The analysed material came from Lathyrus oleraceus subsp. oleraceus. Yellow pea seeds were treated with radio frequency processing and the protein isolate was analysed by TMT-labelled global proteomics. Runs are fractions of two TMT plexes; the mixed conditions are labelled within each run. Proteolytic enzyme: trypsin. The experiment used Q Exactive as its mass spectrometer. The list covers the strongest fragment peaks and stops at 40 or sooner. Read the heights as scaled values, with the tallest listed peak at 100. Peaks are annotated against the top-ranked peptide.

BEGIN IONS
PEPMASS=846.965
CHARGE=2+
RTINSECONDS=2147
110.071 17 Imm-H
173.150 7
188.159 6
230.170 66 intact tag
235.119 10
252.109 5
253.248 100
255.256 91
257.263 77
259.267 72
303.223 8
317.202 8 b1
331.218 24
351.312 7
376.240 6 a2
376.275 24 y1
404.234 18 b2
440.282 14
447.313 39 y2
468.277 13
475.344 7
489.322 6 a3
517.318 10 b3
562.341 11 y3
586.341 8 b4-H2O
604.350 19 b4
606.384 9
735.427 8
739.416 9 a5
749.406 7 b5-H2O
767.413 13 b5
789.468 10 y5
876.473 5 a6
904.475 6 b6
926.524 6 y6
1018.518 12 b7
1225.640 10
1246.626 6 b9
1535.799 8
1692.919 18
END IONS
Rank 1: [+229.1629]-SSISYHNIN[+0.9840]AK[+229.1629]
Assignment confidence: 90%
PTMs: a TMT 6/10/11-plex tag on the N-terminus, deamidation on N9 and a TMT 6/10/11-plex tag on K11 | Bond coverage: 10 of 10 | Precursor neutral mass: 1691.915 Da